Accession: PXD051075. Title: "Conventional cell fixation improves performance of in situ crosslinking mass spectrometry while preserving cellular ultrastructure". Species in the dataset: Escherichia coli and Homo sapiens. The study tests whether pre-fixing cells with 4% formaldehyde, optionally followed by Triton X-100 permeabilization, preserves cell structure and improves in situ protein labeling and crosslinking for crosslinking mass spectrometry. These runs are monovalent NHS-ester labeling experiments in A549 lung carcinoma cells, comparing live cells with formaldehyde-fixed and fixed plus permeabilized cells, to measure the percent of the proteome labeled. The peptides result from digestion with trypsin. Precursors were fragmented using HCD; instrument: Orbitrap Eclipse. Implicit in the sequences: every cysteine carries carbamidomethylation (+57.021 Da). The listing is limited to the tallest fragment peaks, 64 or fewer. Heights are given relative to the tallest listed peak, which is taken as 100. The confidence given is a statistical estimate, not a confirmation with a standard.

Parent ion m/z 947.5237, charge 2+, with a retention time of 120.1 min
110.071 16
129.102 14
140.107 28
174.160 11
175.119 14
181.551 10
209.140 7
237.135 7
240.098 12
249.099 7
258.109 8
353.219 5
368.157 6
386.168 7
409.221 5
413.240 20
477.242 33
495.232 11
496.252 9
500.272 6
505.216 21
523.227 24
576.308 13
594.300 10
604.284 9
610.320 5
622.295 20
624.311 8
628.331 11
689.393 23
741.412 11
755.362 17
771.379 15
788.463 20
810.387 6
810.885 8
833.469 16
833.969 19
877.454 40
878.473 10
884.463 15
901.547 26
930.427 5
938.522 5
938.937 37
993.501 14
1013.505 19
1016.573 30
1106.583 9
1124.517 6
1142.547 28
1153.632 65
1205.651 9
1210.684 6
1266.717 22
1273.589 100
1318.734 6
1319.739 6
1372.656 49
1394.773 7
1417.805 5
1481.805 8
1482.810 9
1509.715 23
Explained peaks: 175.119 [y1+ +R], 477.242 [y5+], 576.308 [y6+ +V], 689.393 [y7+ +L], 788.463 [y8+ +V], 901.547 [y9+ +I], 1016.573 [y10+ +D], 1153.632 [y11+ +H], 1266.717 [y12+ +I], 1394.773 [y13+ +Q], 1481.805 [y14+ +S], 833.469 [y15++ +K[Propionyl]], 413.240 [b3+ +LDK[Propionyl]], 500.272 [b4+ +S], 628.331 [b5+ +Q], 741.412 [b6+ +I], 878.473 [b7+ +H], 993.501 [b8+ +D], 1106.583 [b9+ +I], 1205.651 [b10+ +V], 1318.734 [b11+ +L], 1417.805 [b12+ +V], 610.320 [b5-H2O+], 938.522 [precursor-H2O++], 110.071 [immonium H], 833.969 [y15++ isotope], 1319.739 [b11+ isotope], 1482.810 [y14+ isotope]
Sequences that fit:
1) LDK[Propionyl]SQIHDIVLVGGSTR, fairly high
Precursor error: +0.5 ppm
Bond coverage: 12 of 16
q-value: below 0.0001
Protein: Heat shock cognate 71 kDa protein (HSPA8, P11142)
Taxon: Homo sapiens
Measured neutral mass: 1893.033 Da